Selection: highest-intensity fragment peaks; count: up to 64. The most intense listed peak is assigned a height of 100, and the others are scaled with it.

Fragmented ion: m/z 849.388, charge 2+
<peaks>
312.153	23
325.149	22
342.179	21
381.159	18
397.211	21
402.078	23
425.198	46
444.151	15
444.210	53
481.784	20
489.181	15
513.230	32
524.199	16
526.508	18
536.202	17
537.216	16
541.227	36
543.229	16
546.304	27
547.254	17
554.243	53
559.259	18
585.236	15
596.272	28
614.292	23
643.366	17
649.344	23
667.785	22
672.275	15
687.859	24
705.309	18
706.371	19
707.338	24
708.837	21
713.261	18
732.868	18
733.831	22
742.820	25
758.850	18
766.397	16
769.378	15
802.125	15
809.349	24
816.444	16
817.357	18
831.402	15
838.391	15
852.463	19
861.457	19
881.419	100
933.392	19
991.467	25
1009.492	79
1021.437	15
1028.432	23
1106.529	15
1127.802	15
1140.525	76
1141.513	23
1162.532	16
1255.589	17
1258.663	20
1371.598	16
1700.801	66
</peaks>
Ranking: {"SELNNMQDLVEDYK": "99%"}
Molecular formula: C71H112N18O28S
Intensity explained: 39%
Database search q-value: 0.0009
Protein's organism: Homo sapiens
Specificity: one end was not made by the enzyme
Order taken from the database: S1-N4, L9-V10, D12-K14
Identified fragments: 881.42 y_7 | 1009.49 y_8 | 1140.53 y_9 | 554.24 y_4 | 444.21 b_4 | 425.20 y_3 | 541.23 b_5-NH3 | 991.47 y_8-H2O | 312.15 b_3-H2O | 1028.43 b_9-NH3 | 342.18 internal LNN | 817.36 b_7 | 537.22 y_4-NH3 | 1371.60 b_12-NH3 | 766.40 y_6 | 672.28 b_6-NH3

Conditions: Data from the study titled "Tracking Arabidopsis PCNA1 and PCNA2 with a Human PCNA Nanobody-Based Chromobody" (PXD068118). The sample comes from Arabidopsis thaliana. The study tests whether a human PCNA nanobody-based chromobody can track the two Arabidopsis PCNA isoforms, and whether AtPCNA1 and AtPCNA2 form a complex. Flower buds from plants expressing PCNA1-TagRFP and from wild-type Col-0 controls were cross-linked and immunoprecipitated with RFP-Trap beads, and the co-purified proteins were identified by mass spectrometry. Experimental condition: material: flower buds; treatment: pull-down with RFP-Trap; extract: formaldehyde cross-linked RFP-Trap immunoprecipitate. Proteins were proteolysed with trypsin. MS/MS acquired on timsTOF Pro 2.